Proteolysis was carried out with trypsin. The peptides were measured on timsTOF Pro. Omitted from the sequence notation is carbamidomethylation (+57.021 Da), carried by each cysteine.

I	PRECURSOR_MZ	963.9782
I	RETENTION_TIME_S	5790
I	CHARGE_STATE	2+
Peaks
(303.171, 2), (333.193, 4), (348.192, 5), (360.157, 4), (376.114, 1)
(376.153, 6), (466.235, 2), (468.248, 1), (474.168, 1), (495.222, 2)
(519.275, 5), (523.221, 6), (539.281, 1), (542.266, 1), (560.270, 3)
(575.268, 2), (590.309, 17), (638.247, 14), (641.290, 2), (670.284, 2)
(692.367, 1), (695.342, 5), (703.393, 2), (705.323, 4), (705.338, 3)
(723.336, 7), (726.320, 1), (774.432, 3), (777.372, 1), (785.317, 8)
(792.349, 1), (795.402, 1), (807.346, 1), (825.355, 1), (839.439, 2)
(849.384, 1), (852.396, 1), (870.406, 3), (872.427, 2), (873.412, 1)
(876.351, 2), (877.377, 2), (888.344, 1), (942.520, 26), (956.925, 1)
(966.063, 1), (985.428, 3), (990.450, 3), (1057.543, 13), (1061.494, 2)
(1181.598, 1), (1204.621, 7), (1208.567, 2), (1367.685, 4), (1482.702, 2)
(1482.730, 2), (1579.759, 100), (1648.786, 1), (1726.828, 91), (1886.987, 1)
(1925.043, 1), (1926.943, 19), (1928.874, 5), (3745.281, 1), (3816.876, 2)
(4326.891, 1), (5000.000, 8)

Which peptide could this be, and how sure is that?
TVFPDYFDPAAIAWWK (0.99)

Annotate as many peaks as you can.
333.193: y_2+
519.275: y_3+
590.309: y_4+
703.393: y_5+
774.432: y_6+
942.520: y_8+
1057.543: y_9+
1204.621: y_10+
1367.685: y_11+
1482.702: y_12+
1579.759: y_13+
1726.828: y_14+
348.192: b_3+
560.270: b_5+
723.336: b_6+
870.406: b_7+
985.428: b_8+
542.266: b_5-H2O+
705.323: b_6-H2O+
852.396: b_7-H2O+
695.342: a_6+
1926.943: prec+
360.157: int(FPD)
376.153: int(PDY)
523.221: int(FPDY)
638.247: int(PDYFD)

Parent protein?
Maltase (D4NWE4), residues 1397 to 1412 (other genes whose proteins hold it: 1).

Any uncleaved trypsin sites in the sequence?
No missed sites.

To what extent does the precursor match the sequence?
Since the calculated m/z is 963.9749, the error works out to +3.4 ppm.

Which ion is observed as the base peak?
The ion observed at m/z 1579.759 is y_13+. It represents the last 13 residues (PDYFDPAAIAWWK), charge 1+.